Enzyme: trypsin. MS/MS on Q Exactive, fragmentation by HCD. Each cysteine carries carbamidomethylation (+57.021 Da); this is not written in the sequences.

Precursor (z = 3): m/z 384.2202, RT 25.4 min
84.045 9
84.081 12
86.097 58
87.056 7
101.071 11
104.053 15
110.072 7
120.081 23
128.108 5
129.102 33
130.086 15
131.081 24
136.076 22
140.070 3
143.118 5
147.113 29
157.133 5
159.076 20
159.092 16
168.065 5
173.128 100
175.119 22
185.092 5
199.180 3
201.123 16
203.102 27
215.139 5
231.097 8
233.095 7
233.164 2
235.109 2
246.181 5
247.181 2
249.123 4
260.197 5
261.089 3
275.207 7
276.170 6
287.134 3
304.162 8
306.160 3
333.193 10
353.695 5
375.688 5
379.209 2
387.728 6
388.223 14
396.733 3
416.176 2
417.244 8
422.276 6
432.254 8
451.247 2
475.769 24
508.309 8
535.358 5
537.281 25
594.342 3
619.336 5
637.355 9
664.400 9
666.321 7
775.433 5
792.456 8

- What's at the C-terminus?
  Lysine (K)

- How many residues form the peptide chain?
  10 residues long.

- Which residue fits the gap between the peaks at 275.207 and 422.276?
  For a gap of 147.069, the match is phenylalanine (F), with residue mass 147.068.

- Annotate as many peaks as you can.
  - y1, 147.11
- y2, 275.21
- y3, 422.28
- y4, 535.36
- y5, 664.40
- y6, 792.46
- y6^2+, 396.73
- y7^2+, 432.25
- y8^2+, 475.77
- b2, 201.12
- y1-H2O, 129.10
- y1-NH3, 130.09
- y6-NH3, 775.43
- y6-H2O^2+, 387.73
- y6-NH3^2+, 388.22
- a2, 173.13
- internal SA-CO, 131.08
- internal SA, 159.08
- internal FK, 276.17
- internal SAQ, 287.13
- internal SAQE, 416.18
- E-H2O immonium, 84.05
- K-NH3 immonium, 84.08
- L/I immonium, 86.10
- Q immonium, 101.07
- F immonium, 120.08

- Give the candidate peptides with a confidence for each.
  SISAQEIFKK
Assignment confidence: 99%

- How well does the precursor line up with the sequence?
  We calculate m/z 384.2204, so the error is -0.5 ppm.

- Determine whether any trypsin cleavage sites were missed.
  The peptide has 1, after K9.